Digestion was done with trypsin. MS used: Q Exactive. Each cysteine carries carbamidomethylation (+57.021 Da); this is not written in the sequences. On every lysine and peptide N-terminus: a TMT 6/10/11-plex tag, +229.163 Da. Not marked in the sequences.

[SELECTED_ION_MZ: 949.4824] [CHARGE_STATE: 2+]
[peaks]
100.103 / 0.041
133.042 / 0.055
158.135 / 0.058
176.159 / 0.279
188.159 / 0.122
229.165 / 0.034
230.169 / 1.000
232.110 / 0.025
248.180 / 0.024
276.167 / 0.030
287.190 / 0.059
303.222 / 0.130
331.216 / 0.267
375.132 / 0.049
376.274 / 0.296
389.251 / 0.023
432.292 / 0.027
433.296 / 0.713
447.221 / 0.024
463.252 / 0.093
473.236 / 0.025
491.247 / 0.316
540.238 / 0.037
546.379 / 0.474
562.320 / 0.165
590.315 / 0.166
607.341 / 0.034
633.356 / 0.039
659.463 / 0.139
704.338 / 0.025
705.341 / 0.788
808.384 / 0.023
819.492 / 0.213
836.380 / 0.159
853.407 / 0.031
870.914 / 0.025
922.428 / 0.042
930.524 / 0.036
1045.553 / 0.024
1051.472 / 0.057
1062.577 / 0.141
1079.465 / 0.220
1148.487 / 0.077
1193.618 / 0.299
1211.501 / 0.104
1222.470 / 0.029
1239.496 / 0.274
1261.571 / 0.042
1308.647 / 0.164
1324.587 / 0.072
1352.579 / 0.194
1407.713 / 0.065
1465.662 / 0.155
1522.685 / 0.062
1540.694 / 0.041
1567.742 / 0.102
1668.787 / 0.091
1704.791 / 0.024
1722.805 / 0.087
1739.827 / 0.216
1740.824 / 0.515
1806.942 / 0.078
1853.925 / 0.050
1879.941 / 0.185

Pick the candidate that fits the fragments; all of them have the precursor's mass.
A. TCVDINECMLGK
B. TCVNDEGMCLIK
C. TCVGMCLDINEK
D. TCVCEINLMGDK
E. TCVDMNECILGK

The answer is E, TCVDMNECILGK. Per candidate, the matched b and y ions number 14 for A, 8 for B, 8 for C, 8 for D and 20 for E.

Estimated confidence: 0.99
What each peak is: 133.042 (imm. C(cam)), 230.169 (intact tag), 303.222 (a1), 331.216 (b1), 375.132 (int CVD), 376.274 (y1), 433.296 (y2), 463.252 (a2), 473.236 (b2-H2O), 491.247 (b2), 546.379 (y3), 562.320 (a3), 590.315 (b3), 659.463 (y4), 705.341 (b4), 808.384 (a5), 819.492 (y5), 836.380 (b5), 930.524 (y6-H2O), 1045.553 (y7-NH3), 1051.472 (a7), 1062.577 (y7), 1079.465 (b7), 1193.618 (y8), 1211.501 (a8), 1222.470 (b8-NH3), 1239.496 (b8), 1308.647 (y9), 1324.587 (a9), 1352.579 (b9), 1407.713 (y10), 1465.662 (b10), 1522.685 (b11), 1567.742 (y11)